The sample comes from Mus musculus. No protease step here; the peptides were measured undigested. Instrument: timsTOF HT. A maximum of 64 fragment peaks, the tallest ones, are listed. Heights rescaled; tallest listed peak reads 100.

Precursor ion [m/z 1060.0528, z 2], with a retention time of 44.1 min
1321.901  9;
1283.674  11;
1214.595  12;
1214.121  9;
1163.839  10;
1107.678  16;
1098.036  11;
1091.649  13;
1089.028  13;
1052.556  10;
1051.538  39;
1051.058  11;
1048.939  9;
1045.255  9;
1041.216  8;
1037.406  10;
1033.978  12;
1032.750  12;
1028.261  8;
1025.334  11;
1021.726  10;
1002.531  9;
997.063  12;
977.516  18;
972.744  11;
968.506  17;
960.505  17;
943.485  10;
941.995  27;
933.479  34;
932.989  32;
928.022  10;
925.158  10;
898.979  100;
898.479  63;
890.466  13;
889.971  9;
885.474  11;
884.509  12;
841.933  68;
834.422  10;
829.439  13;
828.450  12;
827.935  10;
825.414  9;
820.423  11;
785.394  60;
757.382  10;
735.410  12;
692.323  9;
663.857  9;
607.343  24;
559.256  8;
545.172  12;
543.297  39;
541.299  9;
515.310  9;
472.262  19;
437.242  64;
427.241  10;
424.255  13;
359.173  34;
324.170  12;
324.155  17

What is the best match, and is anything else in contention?
MNLLAENGRLGNTQGIISAF
Confidence: secure

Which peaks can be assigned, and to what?
y3+ 324.16, b3+ 359.17, y4+ 437.24, b4+ 472.26, b5+ 543.30, y6+ 607.34, y7+ 735.41, b15++ 785.39, b16++ 841.93, b17-NH3++ 889.97, b17-NH3++ isotope 890.47, b17++ 898.48, b17++ isotope 898.98, b18-H2O++ 932.99, y9-NH3+ 933.48, b18++ 942.00, b19-H2O++ 968.51, b19++ 977.52, precursor-H2O++ 1051.06, precursor-NH3++ 1051.54, b12+ 1283.67